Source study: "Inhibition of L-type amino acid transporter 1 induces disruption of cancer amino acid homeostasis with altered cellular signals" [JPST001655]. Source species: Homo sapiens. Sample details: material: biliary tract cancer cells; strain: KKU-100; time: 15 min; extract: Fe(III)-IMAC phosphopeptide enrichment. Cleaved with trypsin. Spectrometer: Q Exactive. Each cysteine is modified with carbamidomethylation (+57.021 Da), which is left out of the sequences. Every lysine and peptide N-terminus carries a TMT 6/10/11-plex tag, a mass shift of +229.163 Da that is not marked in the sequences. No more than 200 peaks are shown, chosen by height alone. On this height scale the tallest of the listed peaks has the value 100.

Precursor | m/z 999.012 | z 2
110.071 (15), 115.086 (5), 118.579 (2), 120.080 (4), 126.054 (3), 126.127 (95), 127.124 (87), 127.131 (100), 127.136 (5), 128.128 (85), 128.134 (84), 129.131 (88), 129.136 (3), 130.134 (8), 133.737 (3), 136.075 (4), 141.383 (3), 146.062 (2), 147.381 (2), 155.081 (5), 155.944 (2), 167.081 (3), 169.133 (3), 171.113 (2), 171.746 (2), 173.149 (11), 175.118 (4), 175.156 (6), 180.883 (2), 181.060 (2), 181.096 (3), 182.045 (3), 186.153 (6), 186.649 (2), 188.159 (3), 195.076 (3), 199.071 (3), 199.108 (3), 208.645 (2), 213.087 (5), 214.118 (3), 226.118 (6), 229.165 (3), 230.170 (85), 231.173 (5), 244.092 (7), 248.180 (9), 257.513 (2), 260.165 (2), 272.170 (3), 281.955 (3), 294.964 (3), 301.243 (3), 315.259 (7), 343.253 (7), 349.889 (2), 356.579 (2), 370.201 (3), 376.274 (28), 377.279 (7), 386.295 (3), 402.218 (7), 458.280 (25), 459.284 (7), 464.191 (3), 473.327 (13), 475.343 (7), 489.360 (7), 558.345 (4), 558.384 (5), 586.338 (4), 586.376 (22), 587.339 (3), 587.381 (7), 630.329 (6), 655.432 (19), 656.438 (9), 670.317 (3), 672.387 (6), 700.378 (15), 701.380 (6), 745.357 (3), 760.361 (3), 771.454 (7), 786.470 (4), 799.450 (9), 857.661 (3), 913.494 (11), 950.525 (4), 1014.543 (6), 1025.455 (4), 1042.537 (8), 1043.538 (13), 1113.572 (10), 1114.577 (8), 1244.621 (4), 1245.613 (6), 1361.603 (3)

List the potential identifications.
LDQNVNEAMPS[+79.9663]LK [firm]

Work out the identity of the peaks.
[(126.127, "tag reporter"), (127.124, "tag reporter"), (127.131, "tag reporter"), (127.136, "tag reporter"), (128.128, "tag reporter"), (128.134, "tag reporter"), (129.131, "tag reporter"), (129.136, "tag reporter"), (130.134, "tag reporter"), (230.170, "cleaved tag"), (231.173, "cleaved tag+i"), (315.259, "a1"), (343.253, "b1"), (376.274, "y1"), (377.279, "y1+i"), (458.280, "b2"), (459.284, "b2+i"), (489.360, "y2"), (558.345, "a3"), (558.384, "y3-H3PO4"), (586.338, "b3"), (587.339, "b3+i"), (655.432, "y4-H3PO4"), (656.438, "y4-H3PO4+i"), (672.387, "a4"), (700.378, "b4"), (701.380, "b4+i"), (771.454, "a5"), (786.470, "y5-H3PO4"), (799.450, "b5"), (913.494, "b6"), (1014.543, "a7"), (1042.537, "b7"), (1113.572, "b8"), (1114.577, "b8+i"), (1244.621, "b9")]

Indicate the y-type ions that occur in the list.
y1 and y2.

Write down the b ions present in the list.
b1, b2, b3, b4, b5, b6, b7, b8 and b9.

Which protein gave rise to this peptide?
Keratinocyte-associated transmembrane protein 2 (KCT2, Q8NC54), residues 246 to 258.